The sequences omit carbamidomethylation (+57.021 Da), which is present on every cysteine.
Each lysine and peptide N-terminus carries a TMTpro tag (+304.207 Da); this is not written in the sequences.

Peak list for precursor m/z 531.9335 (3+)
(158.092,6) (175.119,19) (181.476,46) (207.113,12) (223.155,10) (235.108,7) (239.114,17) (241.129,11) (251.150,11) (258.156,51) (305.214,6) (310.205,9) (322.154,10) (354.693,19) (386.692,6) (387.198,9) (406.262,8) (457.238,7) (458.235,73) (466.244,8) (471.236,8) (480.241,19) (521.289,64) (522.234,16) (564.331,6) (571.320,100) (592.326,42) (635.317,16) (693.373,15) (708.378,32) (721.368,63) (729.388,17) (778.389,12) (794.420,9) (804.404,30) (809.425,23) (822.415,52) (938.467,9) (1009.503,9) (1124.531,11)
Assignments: 175.119 y1 +R | 322.154 y2 +M[+15.9949] | 522.234 y4 +AE | 635.317 y5 +L | 386.692 y6^2+ +H | 406.262 b1 +T | 521.289 b2 +D | 592.326 b3 +A | 721.368 b4 +E | 822.415 b5 +T | 480.241 b6^2+ +H | 158.092 y1-17 | 258.156 y2-64 | 387.198 y3-64 | 458.235 y4-64 | 571.320 y5-64 | 708.378 y6-64 | 354.693 y6-64^2+ | 809.425 y7-64 | 938.467 y8-64 | 1009.503 y9-64 | 1124.531 y10-64 | 804.404 b5-18 | 471.236 b6-18^2+ | 564.331 a3 | 693.373 a4 | 794.420 a5 | 223.155 internal HL-28 | 239.114 internal TH | 251.150 internal HL | 305.214 whole tag
Peptide matches:
- TDAETHLAEM[+15.9949]R: near certain
Precursor mass error: -0.2 ppm
Matched intensity: 86%
Backbone bonds with an ion: 9 of 10
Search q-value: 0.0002
Protein match: Nuclear mitotic apparatus protein 1 (Numa1, E9Q7G0)
Position in protein: 1481-1491
Species: Mus musculus

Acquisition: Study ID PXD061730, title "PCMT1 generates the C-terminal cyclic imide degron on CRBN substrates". Organisms in this study: Homo sapiens and Mus musculus. The peptides come from proteins digested with trypsin. Fragment spectra were generated by HCD and measured on Orbitrap Eclipse.